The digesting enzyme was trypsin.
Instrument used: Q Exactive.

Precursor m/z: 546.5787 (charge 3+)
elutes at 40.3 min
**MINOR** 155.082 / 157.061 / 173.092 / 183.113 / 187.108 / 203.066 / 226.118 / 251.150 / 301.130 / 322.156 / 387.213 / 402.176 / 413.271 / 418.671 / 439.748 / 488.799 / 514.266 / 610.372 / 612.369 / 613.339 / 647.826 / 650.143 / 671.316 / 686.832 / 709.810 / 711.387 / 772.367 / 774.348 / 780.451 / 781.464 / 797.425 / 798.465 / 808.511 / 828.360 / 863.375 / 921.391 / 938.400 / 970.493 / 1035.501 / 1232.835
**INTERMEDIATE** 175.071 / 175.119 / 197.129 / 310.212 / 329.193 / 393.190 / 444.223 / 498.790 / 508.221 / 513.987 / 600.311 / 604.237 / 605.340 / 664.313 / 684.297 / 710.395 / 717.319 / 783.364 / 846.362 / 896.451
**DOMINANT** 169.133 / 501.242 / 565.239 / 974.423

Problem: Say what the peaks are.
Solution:
* 565.239 = y5
* 501.242 = y5-CH4SO
* 974.423 = b8
* 846.362 = b7
* 393.190 = y3
* 329.193 = y3-CH4SO
* 600.311 = y6-CH4SO
* 664.313 = y6
* 717.319 = b6
* 604.237 = b5
* 175.071 = a2
* 508.221 = y4
* 175.119 = y1
* 444.223 = y4-CH4SO
* 301.130 = int. YH
* 402.176 = int. TYH
* 203.066 = b2
* 774.348 = y7-H2O
* 828.360 = b7-H2O
* 970.493 = y9-CH4SO
* 251.150 = int. HL
* 322.156 = y2

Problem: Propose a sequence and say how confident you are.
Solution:
1) DSTYHLEQVGDAM(ox)R (99%)